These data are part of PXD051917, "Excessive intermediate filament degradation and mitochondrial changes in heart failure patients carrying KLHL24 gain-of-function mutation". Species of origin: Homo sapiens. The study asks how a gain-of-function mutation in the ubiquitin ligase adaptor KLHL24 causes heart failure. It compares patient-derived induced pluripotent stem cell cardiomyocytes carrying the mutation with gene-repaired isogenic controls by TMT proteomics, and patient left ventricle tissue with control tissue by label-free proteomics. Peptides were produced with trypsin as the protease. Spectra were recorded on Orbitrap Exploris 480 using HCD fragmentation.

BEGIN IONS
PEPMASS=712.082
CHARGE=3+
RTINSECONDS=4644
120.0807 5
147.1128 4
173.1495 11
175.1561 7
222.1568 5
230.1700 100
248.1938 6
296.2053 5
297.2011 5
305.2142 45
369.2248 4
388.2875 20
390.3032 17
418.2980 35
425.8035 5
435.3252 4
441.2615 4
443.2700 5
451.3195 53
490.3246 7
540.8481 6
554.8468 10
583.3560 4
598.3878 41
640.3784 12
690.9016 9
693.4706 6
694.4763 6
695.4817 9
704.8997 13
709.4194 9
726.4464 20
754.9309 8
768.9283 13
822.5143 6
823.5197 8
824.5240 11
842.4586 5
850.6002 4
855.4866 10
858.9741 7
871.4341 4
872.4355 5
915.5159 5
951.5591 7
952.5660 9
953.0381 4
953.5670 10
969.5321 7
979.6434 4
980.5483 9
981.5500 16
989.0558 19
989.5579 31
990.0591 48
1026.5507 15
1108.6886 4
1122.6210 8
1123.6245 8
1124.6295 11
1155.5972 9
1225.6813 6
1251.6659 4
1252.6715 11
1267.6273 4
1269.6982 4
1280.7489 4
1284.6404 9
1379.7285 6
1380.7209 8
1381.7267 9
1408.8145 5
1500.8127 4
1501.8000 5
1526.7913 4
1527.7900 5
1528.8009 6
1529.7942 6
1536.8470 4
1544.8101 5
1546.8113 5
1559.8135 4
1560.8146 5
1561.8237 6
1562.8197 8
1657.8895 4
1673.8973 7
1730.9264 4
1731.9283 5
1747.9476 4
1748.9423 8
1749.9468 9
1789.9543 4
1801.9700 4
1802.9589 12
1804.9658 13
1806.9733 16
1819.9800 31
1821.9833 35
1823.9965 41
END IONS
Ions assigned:
120.08 → imm(F)
305.21 → cleaved tag
390.30 → a(1)
418.30 → b(1)
425.80 → b(2)++
451.32 → y(1)
490.32 → b(3)++
554.85 → b(4)++
583.36 → b(5)++
598.39 → y(2)
640.38 → b(6)++
704.90 → b(7)++
709.42 → y(3)-NH3
726.45 → y(3)
768.93 → b(8)++
842.46 → b(9)++
850.60 → b(2)
855.49 → y(4)
858.97 → y(9)++
969.53 → y(5)
979.64 → b(3)
1026.55 → y(6)
1108.69 → b(4)
1155.60 → y(7)
1284.64 → y(8)
1536.85 → b(8)
Call: [TMTpro]-LK[TMTpro]EEGNEQFK[TMTpro] [0.99]
Monoisotopic mass: 2133.2252 Da
Cleavages seen: 9 of 9
Protein: Tetratricopeptide repeat protein 1 (TTC1, Q99614)
Location: 119-128
Taxon: Homo sapiens
Observed mass: 2133.224 Da